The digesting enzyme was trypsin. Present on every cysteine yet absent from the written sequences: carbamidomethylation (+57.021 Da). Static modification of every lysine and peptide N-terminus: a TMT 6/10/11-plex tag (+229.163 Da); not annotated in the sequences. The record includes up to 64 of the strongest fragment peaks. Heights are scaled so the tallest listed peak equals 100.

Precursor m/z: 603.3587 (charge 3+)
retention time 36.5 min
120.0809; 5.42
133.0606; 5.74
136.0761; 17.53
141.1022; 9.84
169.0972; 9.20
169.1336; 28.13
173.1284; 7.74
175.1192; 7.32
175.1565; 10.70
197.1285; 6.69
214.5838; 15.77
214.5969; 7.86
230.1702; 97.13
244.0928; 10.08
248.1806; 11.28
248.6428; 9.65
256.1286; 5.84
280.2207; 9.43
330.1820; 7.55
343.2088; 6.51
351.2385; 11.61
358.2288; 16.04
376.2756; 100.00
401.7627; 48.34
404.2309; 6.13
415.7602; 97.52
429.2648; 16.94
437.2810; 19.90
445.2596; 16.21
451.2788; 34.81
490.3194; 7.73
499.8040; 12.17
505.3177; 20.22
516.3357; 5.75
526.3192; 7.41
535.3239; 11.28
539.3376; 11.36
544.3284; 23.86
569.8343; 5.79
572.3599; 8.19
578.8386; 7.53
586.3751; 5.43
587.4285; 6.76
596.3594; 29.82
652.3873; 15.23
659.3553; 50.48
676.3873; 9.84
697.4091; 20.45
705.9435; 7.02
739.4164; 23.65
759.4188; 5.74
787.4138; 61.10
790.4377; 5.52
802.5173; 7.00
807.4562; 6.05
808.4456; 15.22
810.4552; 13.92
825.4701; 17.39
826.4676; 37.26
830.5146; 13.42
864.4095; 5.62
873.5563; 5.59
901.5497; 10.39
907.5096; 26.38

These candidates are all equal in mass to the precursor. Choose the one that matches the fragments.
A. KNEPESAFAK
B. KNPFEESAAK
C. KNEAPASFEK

Which one? C, KNEAPASFEK.

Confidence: 90%
Ion assignments: Imm-F 120.0809, whole tag 230.1702, int(PAS) 256.1286, b2++ 351.2385, y1 376.2756, b3++ 415.7602, b4++ 451.2788, b5++ 499.8040, y2 505.3177, b6-H2O++ 526.3192, b6++ 535.3239, b7-H2O++ 569.8343, b7++ 578.8386, b1 587.4285, y3 652.3873, y4 739.4164, a3 802.5173, y5 810.4552, b3 830.5146, a4 873.5563, b4 901.5497, y6 907.5096